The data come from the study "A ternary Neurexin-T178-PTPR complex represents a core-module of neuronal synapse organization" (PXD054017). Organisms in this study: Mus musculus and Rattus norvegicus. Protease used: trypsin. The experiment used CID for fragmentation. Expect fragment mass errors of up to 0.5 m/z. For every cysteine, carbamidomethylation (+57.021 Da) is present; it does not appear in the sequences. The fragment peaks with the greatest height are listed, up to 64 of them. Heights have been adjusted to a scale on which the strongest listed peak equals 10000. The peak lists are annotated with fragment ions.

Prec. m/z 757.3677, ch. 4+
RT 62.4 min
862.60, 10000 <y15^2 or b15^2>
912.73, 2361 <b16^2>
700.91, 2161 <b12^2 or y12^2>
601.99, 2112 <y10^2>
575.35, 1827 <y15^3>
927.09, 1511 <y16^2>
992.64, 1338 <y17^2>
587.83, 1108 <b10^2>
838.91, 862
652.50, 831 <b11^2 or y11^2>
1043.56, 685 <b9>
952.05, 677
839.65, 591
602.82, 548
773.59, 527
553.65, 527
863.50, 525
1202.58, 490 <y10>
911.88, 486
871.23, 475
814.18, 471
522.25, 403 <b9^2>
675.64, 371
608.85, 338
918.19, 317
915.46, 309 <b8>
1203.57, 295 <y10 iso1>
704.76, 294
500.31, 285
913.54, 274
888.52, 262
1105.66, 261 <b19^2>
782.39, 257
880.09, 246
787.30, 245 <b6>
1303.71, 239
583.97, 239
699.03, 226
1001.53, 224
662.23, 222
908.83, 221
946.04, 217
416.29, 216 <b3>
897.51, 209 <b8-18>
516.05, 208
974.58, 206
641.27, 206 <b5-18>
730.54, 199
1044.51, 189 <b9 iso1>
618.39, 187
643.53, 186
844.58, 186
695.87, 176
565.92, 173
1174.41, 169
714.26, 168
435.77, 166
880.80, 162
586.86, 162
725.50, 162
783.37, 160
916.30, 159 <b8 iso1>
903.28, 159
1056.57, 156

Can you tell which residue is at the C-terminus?
Arginine, i.e. R.

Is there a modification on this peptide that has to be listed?
Yes, it carries acetylation on the N-terminus.

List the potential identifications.
[+42.0106]-MEIKDQGAQMEPLLPTRNDEEAVVDR (0.99)

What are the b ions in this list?
b3, b6, b8, b9, b10, b16 and b19.

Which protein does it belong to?
Sodium-driven chloride bicarbonate exchanger (Slc4a10, Q5DTL9, Mus musculus), residues 1 to 26 (shared; other genes: 1).